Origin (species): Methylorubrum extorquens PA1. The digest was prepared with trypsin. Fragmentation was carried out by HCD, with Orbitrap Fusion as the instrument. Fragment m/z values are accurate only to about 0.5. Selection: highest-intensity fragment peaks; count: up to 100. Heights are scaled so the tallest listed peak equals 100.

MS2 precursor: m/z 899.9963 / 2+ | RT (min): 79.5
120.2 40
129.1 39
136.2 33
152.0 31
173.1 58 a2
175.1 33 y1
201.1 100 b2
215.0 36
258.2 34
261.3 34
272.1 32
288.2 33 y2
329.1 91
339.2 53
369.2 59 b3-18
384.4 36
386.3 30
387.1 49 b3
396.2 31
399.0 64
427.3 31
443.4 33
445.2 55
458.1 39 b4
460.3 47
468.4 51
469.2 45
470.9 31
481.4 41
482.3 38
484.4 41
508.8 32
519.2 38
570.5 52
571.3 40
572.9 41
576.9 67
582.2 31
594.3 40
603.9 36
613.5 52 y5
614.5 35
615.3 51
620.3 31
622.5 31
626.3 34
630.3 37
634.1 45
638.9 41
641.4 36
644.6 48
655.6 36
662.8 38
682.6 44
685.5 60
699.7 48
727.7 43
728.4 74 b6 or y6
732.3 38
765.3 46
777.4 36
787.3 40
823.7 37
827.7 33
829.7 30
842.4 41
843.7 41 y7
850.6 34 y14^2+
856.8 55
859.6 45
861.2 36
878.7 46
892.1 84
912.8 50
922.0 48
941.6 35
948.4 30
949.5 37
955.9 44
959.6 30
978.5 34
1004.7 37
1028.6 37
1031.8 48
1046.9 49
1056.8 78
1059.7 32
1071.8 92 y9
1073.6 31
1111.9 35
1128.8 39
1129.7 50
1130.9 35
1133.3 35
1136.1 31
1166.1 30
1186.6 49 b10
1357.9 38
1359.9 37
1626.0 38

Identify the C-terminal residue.
R, arginine.

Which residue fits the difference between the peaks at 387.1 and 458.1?
Taking the difference yields 71.0, in agreement with alanine (A), residue mass 71.0.

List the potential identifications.
VTWANRDLDDLVLLR
Assignment confidence: 0.99

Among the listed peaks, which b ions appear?
b2, b3, b4 and b10.

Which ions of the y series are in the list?
y1, y2, y5, y7, y9 and y14.

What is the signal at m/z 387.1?
m/z 387.1 is b3: the first 3 residues (VTW), charge 1+.

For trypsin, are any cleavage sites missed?
The peptide has 1, after R6.